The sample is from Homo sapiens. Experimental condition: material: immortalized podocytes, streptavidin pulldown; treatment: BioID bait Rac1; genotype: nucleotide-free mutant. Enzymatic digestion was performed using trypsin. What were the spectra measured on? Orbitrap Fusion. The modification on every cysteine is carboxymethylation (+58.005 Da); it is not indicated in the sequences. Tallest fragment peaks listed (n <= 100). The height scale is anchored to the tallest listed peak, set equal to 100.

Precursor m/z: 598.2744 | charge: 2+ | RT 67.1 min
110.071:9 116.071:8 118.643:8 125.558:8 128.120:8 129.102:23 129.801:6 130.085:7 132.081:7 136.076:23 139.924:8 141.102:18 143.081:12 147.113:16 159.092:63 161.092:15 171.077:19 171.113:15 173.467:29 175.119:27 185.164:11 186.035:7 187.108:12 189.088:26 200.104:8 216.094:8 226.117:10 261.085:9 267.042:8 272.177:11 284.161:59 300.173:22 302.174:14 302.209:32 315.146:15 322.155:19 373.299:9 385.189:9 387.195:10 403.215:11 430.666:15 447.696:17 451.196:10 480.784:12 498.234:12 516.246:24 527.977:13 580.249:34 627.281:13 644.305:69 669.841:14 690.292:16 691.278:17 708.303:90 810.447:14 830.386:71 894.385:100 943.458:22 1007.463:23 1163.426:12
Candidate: STLWQEEM[Oxidation]R (confidence 0.99)
Mods: oxidation on M8
Formula: C50H78N14O18S
Error: +0.3 ppm
Protein: Myosin phosphatase Rho-interacting protein (MPRIP, Q6WCQ1)
Residues whose order the peaks leave open: S1-T2
Peak labels:
y1: 175.119
y2: 322.155
y3: 451.196
y4: 580.249
y5: 708.303
y6: 894.385
y6++: 447.696
y7: 1007.463
b2: 189.088
b3: 302.174
y4-CH4SO: 516.246
y5-CH4SO: 644.305
y5-H2O: 690.292
y5-NH3: 691.278
y6-CH4SO: 830.386
b2-H2O: 171.077
b3-H2O: 284.161
a2: 161.092
int LW-CO: 272.177
int LW: 300.173
int WQ: 315.146
imm W: 159.092